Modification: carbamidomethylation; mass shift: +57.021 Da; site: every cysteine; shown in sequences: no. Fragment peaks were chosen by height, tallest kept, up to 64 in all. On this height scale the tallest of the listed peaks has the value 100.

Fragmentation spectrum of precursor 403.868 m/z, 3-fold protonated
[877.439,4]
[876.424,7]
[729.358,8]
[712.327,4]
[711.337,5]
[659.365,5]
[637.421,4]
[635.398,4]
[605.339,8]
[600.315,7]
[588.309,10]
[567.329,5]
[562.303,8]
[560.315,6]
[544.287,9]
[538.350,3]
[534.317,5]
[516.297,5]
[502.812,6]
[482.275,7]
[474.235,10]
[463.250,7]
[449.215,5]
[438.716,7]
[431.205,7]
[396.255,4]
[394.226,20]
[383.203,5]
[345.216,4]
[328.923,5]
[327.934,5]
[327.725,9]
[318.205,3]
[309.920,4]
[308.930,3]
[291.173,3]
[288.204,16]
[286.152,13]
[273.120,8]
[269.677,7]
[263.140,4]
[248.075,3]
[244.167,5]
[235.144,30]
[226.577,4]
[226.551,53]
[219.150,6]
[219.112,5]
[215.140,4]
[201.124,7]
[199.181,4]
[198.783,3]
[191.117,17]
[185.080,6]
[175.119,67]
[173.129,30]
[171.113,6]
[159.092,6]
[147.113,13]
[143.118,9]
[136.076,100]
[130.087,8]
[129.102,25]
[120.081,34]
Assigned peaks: 147.113 = y1 +K, 463.250 = y4 +TNT, 600.315 = y5 +H, 729.358 = y6 +E, 876.424 = y7 +F, 438.716 = y7^2, 474.235 = y8^2 +A, 263.140 = b2 +YV, 129.102 = y1-H2O, 130.087 = y1-NH3, 712.327 = y6-NH3, 235.144 = a2, 120.081 = imm F, 136.076 = imm Y
Peptide call: YVAFEHTNTK
Confidence: 99%
Modifications: none; Formula: C55H80N14O17; Cleavages seen: 6 of 9; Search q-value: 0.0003

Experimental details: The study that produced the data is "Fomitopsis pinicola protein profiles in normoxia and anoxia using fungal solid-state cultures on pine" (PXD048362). The specimen is from Fomitopsis pinicola. The sample was digested using trypsin. Data were collected on Orbitrap Exploris 480.